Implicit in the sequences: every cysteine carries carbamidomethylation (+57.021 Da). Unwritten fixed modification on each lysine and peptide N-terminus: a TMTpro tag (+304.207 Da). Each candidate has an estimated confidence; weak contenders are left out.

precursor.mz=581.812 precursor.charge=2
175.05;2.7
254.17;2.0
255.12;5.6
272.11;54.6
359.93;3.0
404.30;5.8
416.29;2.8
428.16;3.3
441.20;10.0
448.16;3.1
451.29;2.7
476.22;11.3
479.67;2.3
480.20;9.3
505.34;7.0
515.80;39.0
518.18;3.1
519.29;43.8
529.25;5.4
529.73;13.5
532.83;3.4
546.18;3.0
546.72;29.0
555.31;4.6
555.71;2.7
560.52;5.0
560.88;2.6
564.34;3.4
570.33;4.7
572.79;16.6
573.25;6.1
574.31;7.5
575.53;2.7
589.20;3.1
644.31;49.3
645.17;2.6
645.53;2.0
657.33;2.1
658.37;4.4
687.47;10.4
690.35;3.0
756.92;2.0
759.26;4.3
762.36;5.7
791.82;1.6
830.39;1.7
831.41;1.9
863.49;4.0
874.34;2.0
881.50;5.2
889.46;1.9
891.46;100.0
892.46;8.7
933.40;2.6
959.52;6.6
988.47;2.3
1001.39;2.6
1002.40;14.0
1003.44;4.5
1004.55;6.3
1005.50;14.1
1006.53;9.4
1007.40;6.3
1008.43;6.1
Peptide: VDGWEPR (confident, 98%)
Mods: only the fixed ones | Monoisotopic mass: 1161.6103 Da | Matched intensity: 51% | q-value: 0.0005 | Protein match: TraD/TraG TraM recognition site domain-containing protein (KY5_3841, A0A291QAX2) | Location: 145-151 | Species: Streptomyces formicae | Neutral mass: 1161.609 Da | Stretches of unproven order: G3-W4
Marked peaks:
| m/z | ion |
|---|---|
| 175.05 | y1 |
| 254.17 | y2-H2O |
| 255.12 | y2-NH3 |
| 272.11 | y2 |
| 404.30 | b1 |
| 519.29 | b2 |
| 570.33 | y4-NH3 |
| 572.79 | p-H2O++ |
| 644.31 | y5 |
| 645.17 | y5 isotope |
| 759.26 | y6 |
| 762.36 | b4 |
| 863.49 | a5 |
| 891.46 | b5 |
| 892.46 | b5 isotope |
| 988.47 | b6 |

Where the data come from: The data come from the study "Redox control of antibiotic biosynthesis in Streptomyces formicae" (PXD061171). Species: Streptomyces formicae. The sample: material: whole-cell biomass; medium: SFM agar; time: 5 days growth. Protein cleavage by trypsin. Recorded with CID fragmentation (instrument: Orbitrap Eclipse). Fragment tolerance: 0.5 m/z.